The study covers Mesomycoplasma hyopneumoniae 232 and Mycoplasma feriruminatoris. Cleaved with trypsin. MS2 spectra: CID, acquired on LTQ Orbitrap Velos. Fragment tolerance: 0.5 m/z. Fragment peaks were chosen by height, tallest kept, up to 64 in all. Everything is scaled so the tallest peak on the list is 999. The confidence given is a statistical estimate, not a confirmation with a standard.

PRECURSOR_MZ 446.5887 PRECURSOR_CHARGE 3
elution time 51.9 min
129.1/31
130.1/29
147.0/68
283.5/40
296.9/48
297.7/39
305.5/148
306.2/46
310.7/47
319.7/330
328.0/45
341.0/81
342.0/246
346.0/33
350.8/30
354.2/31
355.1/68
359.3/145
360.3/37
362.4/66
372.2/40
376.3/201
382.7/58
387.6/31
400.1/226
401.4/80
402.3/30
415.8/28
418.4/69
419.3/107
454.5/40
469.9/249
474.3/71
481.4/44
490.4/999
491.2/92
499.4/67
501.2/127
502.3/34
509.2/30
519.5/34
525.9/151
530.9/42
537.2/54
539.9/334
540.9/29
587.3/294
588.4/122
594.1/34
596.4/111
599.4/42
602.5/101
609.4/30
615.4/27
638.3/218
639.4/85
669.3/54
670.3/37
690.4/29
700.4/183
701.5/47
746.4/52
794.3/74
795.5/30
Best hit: RNETHIIDVLK
Posterior probability: 99%
Elemental formula: C58H100N18O18; Precursor error: -1.5 ppm; Bond coverage: 8 of 10; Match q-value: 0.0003; Source protein: Small ribosomal subunit protein uS2 (rpsB, Q601Z3); Protein positions: 68-78; Taxon: Mesomycoplasma hyopneumoniae
Fragment ions: y1 at 147.0, y3 at 359.3, y4 at 474.3, y5 at 587.3, y6 at 700.4, y7++ at 419.3, y8++ at 469.9, b3 at 400.1, b4 at 501.2, b5 at 638.3, b5++ at 319.7, b6++ at 376.3, b8++ at 490.4, b9++ at 539.9, b10++ at 596.4, a3 at 372.2, y3 13C at 360.3, b4 13C at 502.3, y5 13C at 588.4, b5 13C at 639.4, y6 13C at 701.5